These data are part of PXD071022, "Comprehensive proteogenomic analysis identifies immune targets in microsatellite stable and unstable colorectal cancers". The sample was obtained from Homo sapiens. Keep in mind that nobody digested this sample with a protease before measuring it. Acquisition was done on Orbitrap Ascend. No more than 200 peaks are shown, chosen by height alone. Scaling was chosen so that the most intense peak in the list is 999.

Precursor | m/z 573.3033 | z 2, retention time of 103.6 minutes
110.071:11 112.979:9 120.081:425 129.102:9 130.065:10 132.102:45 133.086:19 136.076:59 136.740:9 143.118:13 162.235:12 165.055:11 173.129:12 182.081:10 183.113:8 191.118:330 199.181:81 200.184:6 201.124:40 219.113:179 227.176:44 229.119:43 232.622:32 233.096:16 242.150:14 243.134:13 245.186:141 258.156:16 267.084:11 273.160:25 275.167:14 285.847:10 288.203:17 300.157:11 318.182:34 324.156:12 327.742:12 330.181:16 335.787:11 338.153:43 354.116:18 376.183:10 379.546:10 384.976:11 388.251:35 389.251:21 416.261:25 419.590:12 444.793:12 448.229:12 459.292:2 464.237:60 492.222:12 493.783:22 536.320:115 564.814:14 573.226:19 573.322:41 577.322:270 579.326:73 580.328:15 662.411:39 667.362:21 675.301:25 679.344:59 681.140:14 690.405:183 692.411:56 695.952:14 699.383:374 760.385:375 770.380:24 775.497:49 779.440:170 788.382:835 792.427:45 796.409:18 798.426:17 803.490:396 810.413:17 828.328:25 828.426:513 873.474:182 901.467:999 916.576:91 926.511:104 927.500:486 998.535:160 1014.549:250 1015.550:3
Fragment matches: y_6 (828.43); y_7 (927.50); immonium F (120.08); y_5 (699.38); a_2 (191.12); b_2 (219.11); y_8 (998.54); y_4 (536.32); immonium Y (136.08); y_1 (132.10); b_3 (318.18); y_6-H2O (810.41); y_2 (288.20); int AVE (300.16)
Proposed peptides: {"FAVEYFTRL": "confident"}
Elemental formula: C56H80N12O14
Calculated monoisotopic mass: 1144.5917 Da
Bonds covered: 7 of 8
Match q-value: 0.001
Protein: cAMP-dependent protein kinase type II-alpha regulatory subunit (PRKAR2A, P13861)
Residues: 32-40
Taxon: Homo sapiens
Neutral mass: 1144.592 Da
Residues the ladder does not order: F6-T7